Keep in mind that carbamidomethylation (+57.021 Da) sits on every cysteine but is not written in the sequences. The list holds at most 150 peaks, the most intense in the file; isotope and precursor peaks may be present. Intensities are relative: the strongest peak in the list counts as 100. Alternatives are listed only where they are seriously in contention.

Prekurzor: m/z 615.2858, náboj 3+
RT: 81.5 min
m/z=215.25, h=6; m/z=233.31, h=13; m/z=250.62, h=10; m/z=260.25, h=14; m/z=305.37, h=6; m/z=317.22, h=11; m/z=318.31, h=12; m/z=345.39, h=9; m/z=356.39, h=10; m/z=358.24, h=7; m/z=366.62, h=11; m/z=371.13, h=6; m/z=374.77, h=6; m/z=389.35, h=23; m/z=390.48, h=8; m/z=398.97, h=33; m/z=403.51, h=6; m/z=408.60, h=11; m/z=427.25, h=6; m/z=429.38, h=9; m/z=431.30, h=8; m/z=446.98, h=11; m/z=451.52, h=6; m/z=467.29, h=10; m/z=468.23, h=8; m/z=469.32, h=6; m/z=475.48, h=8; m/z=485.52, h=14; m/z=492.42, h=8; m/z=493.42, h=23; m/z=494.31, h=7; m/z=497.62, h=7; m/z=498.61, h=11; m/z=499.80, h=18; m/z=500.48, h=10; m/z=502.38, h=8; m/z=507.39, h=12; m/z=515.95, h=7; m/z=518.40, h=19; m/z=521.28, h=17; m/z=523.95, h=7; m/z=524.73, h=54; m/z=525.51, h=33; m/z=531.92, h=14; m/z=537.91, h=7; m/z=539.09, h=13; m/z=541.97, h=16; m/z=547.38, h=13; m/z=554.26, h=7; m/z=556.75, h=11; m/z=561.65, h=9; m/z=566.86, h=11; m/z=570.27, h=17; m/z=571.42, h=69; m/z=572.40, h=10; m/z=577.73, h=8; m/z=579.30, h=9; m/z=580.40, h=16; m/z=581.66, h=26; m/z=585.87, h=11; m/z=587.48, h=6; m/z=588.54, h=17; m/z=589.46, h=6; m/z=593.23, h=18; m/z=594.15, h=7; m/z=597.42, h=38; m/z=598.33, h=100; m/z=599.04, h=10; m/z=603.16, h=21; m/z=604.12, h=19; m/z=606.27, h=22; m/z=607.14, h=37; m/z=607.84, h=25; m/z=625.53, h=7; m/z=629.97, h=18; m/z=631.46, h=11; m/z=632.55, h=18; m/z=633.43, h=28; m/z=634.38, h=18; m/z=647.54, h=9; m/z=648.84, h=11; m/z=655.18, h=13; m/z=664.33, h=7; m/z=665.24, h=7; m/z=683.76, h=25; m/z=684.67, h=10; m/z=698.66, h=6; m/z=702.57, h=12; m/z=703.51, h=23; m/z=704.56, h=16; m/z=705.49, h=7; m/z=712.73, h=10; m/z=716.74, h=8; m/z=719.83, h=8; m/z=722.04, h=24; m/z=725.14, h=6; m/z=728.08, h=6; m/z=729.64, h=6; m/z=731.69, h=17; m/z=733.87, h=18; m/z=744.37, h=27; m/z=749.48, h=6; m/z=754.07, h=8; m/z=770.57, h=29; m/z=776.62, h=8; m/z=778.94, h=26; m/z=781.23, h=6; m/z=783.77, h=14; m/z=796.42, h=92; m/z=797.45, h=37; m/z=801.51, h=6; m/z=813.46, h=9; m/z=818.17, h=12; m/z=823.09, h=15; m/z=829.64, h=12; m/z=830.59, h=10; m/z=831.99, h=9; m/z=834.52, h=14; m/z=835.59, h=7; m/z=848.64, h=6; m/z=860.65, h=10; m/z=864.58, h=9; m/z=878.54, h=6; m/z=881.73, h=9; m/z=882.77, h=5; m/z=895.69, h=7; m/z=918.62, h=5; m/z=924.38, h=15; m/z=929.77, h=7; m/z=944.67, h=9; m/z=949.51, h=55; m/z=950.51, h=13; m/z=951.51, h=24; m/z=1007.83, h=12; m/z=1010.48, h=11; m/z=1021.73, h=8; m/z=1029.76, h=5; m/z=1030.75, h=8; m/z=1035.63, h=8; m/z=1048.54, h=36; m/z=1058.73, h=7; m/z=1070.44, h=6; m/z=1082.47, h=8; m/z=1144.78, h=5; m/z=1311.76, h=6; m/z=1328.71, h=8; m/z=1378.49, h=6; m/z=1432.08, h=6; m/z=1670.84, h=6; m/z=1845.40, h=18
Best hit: LFEELAMDVYDEVDR
Certainty: 99%
Elemental formula: C81H122N18O29S | Theoretical neutral mass: 1842.8346 Da | Error: +0.5 ppm | Intensity explained: 30% | Bonds covered: 9 of 14 | Observed mass: 1842.836 Da
Ions assigned: 233.31 -> a2, 389.35 -> y3, 390.48 -> y3 M+1, 398.97 -> y6++, 475.48 -> b8++, 515.95 -> b9-H2O++, 518.40 -> y4, 524.73 -> b9++, 571.42 -> y9++, 597.42 -> b10-H2O++, 607.14 -> y10++, 632.55 -> b5, 633.43 -> y5, 703.51 -> b6, 728.08 -> y12++, 796.42 -> y6, 797.45 -> y6 M+1, 834.52 -> b7, 949.51 -> b8, 950.51 -> b8 M+1, 1010.48 -> y8, 1048.54 -> b9

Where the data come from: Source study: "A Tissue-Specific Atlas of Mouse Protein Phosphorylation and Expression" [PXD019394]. organism=Mus musculus. Sample conditions: run type: fraction series; material: brain; extract: whole proteome, in-gel tryptic digest; fraction: 5. The digestion used trypsin. Spectra from LTQ Orbitrap, fragmentation method CID. The fragment scans are low resolution (about ±0.5 m/z).